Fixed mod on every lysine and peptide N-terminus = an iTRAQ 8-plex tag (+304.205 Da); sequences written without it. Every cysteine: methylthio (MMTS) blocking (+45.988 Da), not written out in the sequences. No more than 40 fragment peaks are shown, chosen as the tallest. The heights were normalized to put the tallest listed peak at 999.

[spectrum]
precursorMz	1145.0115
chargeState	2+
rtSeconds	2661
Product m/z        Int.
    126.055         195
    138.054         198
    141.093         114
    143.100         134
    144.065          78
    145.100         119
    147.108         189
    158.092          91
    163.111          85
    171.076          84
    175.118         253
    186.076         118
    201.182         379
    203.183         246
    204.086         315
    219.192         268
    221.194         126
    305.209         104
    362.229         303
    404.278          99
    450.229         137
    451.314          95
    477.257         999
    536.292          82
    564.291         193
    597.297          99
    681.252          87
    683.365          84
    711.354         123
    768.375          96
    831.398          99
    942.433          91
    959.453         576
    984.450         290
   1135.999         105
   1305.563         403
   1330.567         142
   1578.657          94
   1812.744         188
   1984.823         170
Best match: GDSFGTDSGSDQSFFTSSR
Chance of being right: 99%
Modifications: only the fixed ones
Formula: C89[13C]7H141N26[15N]O38
Calculated mass: 2288.0136 Da
Error: -2.3 ppm
From protein: GLIPR1-like protein 1 (GLIPR1L1, A0A0V1ECP8)
Protein's organism: Trichinella pseudospiralis
Neutral mass: 2288.008 Da
Specificity: one end was not made by the enzyme
Identified fragments: 158.092 = y1-17, 175.118 = y1, 305.209 = tag ion, 362.229 = b1, 450.229 = y4, 477.257 = b2, 536.292 = a3, 564.291 = b3, 597.297 = y5, 683.365 = a4, 711.354 = b4, 768.375 = b5, 831.398 = y7, 942.433 = y8-17, 959.453 = y8, 984.450 = b7, 1135.999 = prec-18^2, 1305.563 = y12, 1330.567 = b11, 1578.657 = y15, 1812.744 = y17

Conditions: Origin (species): Trichinella pseudospiralis. Excretory-secretory products of muscle larvae from three geographic isolates of Trichinella pseudospiralis (Russia, USA, Australia) were compared by iTRAQ-based quantitative proteomics. Each isolate was labelled with two iTRAQ channels, and all six were pooled, so every run holds all isolates. Conditions of this sample: material: excretory-secretory products of muscle larvae; time: muscle larva stage; isolates mixed: USA, Australia, Russia (2 channels each). Digested with trypsin. Source instrument: Q Exactive.